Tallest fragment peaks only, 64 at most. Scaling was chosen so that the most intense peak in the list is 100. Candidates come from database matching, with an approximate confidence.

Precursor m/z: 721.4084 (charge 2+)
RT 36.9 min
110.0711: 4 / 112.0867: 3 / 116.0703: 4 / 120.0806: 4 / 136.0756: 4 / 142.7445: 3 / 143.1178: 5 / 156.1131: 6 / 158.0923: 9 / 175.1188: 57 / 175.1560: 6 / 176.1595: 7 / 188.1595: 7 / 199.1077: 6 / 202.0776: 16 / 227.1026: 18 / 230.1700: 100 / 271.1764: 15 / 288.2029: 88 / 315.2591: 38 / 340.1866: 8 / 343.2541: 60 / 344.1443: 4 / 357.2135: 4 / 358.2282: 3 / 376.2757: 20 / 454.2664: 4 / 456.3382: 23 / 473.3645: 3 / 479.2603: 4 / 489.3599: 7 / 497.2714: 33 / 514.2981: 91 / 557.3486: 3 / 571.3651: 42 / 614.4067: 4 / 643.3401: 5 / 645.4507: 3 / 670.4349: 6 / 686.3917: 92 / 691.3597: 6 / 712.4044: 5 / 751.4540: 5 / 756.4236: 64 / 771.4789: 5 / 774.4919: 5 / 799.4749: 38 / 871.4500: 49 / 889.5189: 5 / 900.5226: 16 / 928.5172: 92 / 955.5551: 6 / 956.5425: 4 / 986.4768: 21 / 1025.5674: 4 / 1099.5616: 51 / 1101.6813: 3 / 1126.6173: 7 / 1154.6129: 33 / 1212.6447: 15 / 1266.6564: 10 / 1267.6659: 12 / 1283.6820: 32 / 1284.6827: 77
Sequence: [TMT6plex]-IIDDLEPELR - very strong, 99%
Modified residues: a TMT 6/10/11-plex tag on the N-terminus
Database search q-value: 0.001
Neutral mass: 1440.802 Da
Residues the ladder does not order: none
Fragment ions:
112.0867  Imm-R-NH3
158.0923  y(1)-NH3
175.1188  y(1)
199.1077  int EP-CO
227.1026  int EP
230.1700  cleaved tag
271.1764  y(2)-NH3
288.2029  y(2)
315.2591  a(1)
340.1866  int LEP
343.2541  b(1)
344.1443  int IDD
456.3382  b(2)
497.2714  y(4)-NH3
514.2981  y(4)
571.3651  b(3)
643.3401  y(5)
686.3917  b(4)
712.4044  p-H2O(2+)
756.4236  y(6)
771.4789  a(5)
799.4749  b(5)
871.4500  y(7)
900.5226  a(6)
928.5172  b(6)
986.4768  y(8)
1025.5674  b(7)
1099.5616  y(9)
1126.6173  a(8)
1154.6129  b(8)

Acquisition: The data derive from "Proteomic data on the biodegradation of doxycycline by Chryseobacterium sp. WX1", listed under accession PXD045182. The specimen is from Chryseobacterium sp. P567. Cleaved with trypsin. Recorded with HCD fragmentation (instrument: Orbitrap Exploris 480).